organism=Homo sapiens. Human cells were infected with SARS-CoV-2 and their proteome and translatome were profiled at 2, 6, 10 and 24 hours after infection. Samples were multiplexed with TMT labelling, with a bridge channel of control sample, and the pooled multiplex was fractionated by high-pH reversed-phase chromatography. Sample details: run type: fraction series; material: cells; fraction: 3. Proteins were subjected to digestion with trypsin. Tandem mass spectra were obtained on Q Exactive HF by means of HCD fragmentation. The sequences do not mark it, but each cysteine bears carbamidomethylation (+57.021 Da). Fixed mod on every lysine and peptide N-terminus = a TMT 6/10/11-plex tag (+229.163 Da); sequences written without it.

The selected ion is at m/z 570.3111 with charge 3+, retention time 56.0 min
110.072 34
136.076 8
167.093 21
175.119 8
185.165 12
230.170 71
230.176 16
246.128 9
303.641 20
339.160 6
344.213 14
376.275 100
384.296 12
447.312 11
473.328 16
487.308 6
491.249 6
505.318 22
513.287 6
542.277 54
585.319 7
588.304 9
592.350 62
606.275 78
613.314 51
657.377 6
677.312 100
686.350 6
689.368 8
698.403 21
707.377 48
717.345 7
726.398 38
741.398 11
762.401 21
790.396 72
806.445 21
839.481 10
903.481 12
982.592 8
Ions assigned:
376.275,y1 +K
505.318,y2 +E
592.350,y3 +S
707.377,y4 +D
806.445,y5 +V
344.213,b1 +N
491.249,b2 +M(+15.99)
606.275,b3 +D
677.312,b4 +A
790.396,b5 +I
903.481,b6 +I
487.308,y2-H2O
689.368,y4-H2O
542.277,b3-CH4SO
613.314,b4-CH4SO
726.398,b5-CH4SO
839.481,b6-CH4SO
762.401,a5
230.170,intact tag
Rank 1: NM(+15.99)DAIIVDSEK
ID confidence: 99%
PTMs: oxidation on M2
Error: -0.2 ppm
Explained intensity: 76%
Backbone bonds with an ion: 10 of 10
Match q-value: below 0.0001
Protein: Structural maintenance of chromosomes protein 1A (SMC1A, Q14683)
Organism: Homo sapiens